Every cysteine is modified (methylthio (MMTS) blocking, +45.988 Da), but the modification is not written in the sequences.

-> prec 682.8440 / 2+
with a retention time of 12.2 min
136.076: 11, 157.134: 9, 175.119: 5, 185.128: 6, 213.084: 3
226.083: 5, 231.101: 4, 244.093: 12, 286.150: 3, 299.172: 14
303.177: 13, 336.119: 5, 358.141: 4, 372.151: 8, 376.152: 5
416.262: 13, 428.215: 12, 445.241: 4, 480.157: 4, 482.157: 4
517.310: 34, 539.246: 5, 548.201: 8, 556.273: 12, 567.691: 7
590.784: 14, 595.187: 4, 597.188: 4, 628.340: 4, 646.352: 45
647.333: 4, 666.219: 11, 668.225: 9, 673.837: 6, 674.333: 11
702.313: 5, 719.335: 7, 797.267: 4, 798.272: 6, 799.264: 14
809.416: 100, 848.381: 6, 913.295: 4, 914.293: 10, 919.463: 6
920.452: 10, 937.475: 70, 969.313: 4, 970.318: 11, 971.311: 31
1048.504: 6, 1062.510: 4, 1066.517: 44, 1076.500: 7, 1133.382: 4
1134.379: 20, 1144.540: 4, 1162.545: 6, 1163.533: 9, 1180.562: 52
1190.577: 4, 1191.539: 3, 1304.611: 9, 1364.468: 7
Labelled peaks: 175.119 y1 +R | 303.177 y2 +Q | 416.262 y3 +L | 517.310 y4 +T | 646.352 y5 +E | 809.416 y6 +Y | 937.475 y7 +Q | 1066.517 y8 +E | 1180.562 y9 +N | 590.784 y9++ | 185.128 b2 +AL | 299.172 b3 +N | 428.215 b4 +E | 556.273 b5 +Q | 719.335 b6 +Y | 848.381 b7 +E | 1062.510 b9 +TL | 1190.577 b10 +Q | 286.150 y2-NH3 | 628.340 y5-H2O | 919.463 y7-H2O | 920.452 y7-NH3 | 1048.504 y8-H2O | 1162.545 y9-H2O | 1163.533 y9-NH3 | 539.246 b5-NH3 | 702.313 b6-NH3 | 157.134 a2 | 673.837 p-H2O++ | 674.333 p-NH3++ | 226.083 int(NE-H2O) | 244.093 int(NE) | 372.151 int(NEQ) | 136.076 Y immonium
Top candidate: ALNEQYETLQR 0.99
Molecular formula: C58H93N17O21 | Calculated monoisotopic mass: 1363.6732 Da | Bonds covered: 9 of 10 | Taxon: Trypanosoma brucei | Stretches of unproven order: A1-L2

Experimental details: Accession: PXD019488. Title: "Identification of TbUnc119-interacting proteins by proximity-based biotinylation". Taxonomy: Trypanosoma brucei. Experimental condition: strain: procyclic form; material: cells; genotype: N-terminal BioID2 fusion of TbUnc119 (3HA-BioID2-TbUnc119), cumate-inducible; treatment: proximity biotinylation bait: TbUnc119; extract: streptavidin affinity-purified biotinylated proteins, on-bead trypsin digest. Digested with trypsin. MS instrument: TripleTOF 5600.